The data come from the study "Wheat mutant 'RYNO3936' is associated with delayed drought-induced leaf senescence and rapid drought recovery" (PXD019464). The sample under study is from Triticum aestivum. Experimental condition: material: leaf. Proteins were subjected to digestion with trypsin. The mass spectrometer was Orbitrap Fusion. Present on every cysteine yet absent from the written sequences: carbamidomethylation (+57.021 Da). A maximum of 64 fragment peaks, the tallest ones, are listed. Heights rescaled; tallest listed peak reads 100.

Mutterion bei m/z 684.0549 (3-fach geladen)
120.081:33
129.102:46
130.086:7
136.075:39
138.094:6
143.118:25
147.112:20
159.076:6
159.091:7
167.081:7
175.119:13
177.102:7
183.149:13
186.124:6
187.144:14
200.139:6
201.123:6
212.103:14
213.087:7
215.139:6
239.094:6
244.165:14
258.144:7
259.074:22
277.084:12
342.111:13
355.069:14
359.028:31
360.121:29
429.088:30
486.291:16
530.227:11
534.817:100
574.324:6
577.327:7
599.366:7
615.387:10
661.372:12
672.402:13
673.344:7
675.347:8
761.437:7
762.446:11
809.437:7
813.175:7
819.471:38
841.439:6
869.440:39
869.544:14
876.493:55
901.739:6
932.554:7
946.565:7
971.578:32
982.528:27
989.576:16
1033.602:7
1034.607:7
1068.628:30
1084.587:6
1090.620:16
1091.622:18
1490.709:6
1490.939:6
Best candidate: KFETLSYLPPLSTEALLK
Conf.: 90%
Other candidates: none
PTMs: none
Formula: C97H156N20O28
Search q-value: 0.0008
Precursor neutral mass: 2049.143 Da
Matched peaks: [(534.817, "y_10++"), (129.102, "y_1-H2O+"), (136.075, "Imm-Y"), (869.440, "b_7+"), (120.081, "Imm-F"), (971.578, "y_9+"), (1068.628, "y_10+"), (982.528, "b_8+"), (147.112, "y_1+"), (486.291, "y_9++"), (187.144, "y_3++"), (761.437, "y_7+"), (130.086, "y_1-NH3+"), (841.439, "a_7+")]